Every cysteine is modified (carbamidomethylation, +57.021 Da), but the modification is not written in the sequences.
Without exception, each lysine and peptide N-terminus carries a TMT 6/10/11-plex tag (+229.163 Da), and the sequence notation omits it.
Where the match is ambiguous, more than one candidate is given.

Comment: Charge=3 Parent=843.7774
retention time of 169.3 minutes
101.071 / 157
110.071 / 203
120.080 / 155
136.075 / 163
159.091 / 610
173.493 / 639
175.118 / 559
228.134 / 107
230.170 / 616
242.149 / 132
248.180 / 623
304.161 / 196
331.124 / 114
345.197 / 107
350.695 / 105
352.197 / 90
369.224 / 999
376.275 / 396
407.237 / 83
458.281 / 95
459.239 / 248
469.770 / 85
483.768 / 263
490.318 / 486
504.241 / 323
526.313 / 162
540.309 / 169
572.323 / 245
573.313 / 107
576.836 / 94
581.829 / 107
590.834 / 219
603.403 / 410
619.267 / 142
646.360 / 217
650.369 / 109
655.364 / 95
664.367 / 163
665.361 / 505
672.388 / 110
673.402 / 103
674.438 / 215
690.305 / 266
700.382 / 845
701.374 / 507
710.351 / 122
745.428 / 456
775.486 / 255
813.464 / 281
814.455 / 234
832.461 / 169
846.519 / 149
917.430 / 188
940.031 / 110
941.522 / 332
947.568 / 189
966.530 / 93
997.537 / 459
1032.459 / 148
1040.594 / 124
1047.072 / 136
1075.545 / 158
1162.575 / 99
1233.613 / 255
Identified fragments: 376.275 -> y1 | 490.318 -> y2 | 603.403 -> y3 | 674.438 -> y4 | 775.486 -> y5 | 846.519 -> y6 | 947.568 -> y7 | 458.281 -> b2 | 646.360 -> b4 | 745.428 -> b5 | 832.461 -> b6 | 1075.545 -> b8 | 1162.575 -> b9 | 1233.613 -> b10 | 814.455 -> b6-H2O | 331.124 -> internal SQD | 101.071 -> immonium Q | 136.075 -> immonium Y | 159.091 -> immonium W | 230.170 -> intact tag
Proposed peptide: IDSTVSQDSAWYTATAINK, very high, 99%
Modified residues: only the fixed ones
Chemical formula: C106[13C]8H179N25[15N]2O37
Monoisotopic mass: 2528.3164 Da
Precursor mass error: -2.4 ppm
Observed mass: 2528.310 Da
Apparently also in the isolation window: NDLQLQVQAEQDNLADAEER (3+, m/z 843.42): 175.118 -> y1 | 304.161 -> y2 | 459.239 -> b2 | 504.241 -> y4 | 572.323 -> b3 | 619.267 -> y5 | 690.305 -> y6 | 700.382 -> b4 | 813.464 -> b5 | 917.430 -> y8 | 941.522 -> b6 | 1032.459 -> y9 | 1040.594 -> b7

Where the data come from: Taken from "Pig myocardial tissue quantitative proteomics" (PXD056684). Sample: Sus scrofa domesticus. Experimental condition: strain: Large White; material: myocardial tissue. The peptides come from proteins digested with trypsin. Measured on Orbitrap Fusion (HCD).